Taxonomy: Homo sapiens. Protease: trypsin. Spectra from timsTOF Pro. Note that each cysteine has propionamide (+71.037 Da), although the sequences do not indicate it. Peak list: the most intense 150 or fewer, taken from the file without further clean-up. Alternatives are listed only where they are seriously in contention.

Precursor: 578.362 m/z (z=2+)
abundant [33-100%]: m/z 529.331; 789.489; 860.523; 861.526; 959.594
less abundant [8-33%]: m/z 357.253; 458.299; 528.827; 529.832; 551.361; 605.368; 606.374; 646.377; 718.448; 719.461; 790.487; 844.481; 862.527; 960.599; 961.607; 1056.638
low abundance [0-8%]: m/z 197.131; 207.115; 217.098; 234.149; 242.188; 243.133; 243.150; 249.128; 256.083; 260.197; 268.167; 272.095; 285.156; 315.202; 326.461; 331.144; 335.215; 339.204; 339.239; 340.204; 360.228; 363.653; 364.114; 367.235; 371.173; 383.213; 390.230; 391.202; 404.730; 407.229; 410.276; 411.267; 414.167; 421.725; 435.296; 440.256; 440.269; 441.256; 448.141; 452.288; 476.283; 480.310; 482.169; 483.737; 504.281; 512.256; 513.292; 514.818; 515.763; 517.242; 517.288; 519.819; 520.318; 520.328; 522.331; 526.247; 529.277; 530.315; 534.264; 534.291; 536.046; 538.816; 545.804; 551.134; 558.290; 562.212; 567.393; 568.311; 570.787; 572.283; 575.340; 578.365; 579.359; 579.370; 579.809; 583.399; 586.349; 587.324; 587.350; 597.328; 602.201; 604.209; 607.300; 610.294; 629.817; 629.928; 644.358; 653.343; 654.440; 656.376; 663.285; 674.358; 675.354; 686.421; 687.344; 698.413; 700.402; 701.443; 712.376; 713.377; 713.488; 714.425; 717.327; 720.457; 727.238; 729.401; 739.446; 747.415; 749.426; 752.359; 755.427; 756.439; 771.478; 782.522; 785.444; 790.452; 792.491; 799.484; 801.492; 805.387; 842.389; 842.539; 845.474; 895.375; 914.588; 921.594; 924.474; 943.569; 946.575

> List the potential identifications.
- VPVAALFTPLK, confident, 99%

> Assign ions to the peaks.
197.131 [b2]; 242.188 [y2-H2O]; 260.197 [y2]; 268.167 [internal PVA]; 339.204 [internal PVAA]; 339.239 [y3-H2O]; 357.253 [y3]; 367.235 [b4]; 452.288 [internal PVAAL]; 458.299 [y4]; 480.310 [y9²⁺]; 519.819 [y10-H2O²⁺]; 520.318 [y10-H2O²⁺ 13C]; 528.827 [y10²⁺]; 551.361 [b6]; 578.365 [p²⁺]; 587.350 [y5-H2O]; 605.368 [y5]; 698.413 [b7]; 718.448 [y6]; 771.478 [y7-H2O]; 789.489 [y7]; 790.487 [y7 13C]; 799.484 [b8]; 860.523 [y8]; 861.526 [y8 13C]; 862.527 [y8 13C2]; 959.594 [y9]; 960.599 [y9 13C]; 961.607 [y9 13C2]; 1056.638 [y10]

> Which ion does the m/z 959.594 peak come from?
m/z 959.594 is identified as y9, representing the last 9 residues (VAALFTPLK), charge 1+.

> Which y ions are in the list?
y2, y3, y4, y5, y6, y7, y8, y9 and y10.

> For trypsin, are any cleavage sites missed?
None were missed.

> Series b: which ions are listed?
b2, b4, b6, b7 and b8.